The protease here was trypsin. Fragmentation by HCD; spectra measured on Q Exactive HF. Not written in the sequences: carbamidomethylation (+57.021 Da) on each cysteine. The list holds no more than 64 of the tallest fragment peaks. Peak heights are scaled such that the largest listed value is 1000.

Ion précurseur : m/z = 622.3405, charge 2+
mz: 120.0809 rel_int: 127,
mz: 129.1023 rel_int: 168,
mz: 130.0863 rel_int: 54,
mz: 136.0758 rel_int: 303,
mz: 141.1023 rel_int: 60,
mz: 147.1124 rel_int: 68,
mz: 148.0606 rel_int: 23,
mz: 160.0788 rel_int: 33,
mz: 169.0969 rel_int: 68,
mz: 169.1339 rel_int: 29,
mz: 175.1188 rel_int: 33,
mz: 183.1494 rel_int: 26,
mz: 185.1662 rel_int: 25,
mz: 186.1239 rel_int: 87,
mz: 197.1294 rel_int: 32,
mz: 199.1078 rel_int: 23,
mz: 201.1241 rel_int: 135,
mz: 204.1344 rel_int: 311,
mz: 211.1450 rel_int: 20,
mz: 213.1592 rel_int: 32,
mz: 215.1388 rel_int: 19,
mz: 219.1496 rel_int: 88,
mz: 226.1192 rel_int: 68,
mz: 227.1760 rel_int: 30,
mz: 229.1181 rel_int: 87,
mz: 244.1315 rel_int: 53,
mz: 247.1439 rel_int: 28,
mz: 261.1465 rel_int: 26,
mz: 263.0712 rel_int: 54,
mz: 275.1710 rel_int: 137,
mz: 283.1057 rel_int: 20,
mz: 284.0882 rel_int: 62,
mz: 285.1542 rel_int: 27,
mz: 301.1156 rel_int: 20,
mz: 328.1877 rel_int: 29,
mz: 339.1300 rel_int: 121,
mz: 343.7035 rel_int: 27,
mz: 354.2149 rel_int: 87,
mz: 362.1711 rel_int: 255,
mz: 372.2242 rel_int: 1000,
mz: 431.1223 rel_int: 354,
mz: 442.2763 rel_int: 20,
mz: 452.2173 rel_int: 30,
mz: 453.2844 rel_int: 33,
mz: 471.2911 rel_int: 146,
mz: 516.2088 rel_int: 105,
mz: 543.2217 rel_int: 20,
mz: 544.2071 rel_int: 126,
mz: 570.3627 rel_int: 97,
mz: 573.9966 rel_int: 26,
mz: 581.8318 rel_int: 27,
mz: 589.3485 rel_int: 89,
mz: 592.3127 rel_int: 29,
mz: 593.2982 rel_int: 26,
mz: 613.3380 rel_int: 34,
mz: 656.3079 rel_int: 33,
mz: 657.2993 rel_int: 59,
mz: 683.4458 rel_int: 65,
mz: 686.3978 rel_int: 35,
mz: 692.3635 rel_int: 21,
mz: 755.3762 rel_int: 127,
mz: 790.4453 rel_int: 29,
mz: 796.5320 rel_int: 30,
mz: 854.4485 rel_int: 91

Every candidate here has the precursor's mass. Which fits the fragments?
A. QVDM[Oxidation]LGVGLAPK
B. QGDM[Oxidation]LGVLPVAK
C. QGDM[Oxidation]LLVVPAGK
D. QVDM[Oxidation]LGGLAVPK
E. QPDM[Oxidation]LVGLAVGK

C - QGDM[Oxidation]LLVVPAGK. Matched b and y ion counts: 1 for A, 4 for B, 9 for C, 1 for D and 3 for E.

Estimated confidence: secure
Identified fragments: [(147.1124, "y1"), (204.1344, "y2"), (275.1710, "y3"), (372.2242, "y4"), (471.2911, "y5"), (570.3627, "y6"), (683.4458, "y7"), (796.5320, "y8"), (301.1156, "b3"), (129.1023, "y1-18"), (130.0863, "y1-17"), (186.1239, "y2-18"), (354.2149, "y4-18"), (283.1057, "b3-18"), (284.0882, "b3-17"), (431.1223, "b4-17"), (543.2217, "b5-18"), (544.2071, "b5-17"), (656.3079, "b6-18"), (657.2993, "b6-17"), (755.3762, "b7-18"), (854.4485, "b8-18"), (613.3380, "precursor-18^2"), (141.1023, "PA-28 internal"), (169.0969, "PA internal"), (169.1339, "VP-28 internal"), (185.1662, "LV-28 internal"), (197.1294, "VP internal"), (213.1592, "LV internal"), (226.1192, "PAG internal"), (227.1760, "LL internal"), (263.0712, "DM[Oxidation] internal")]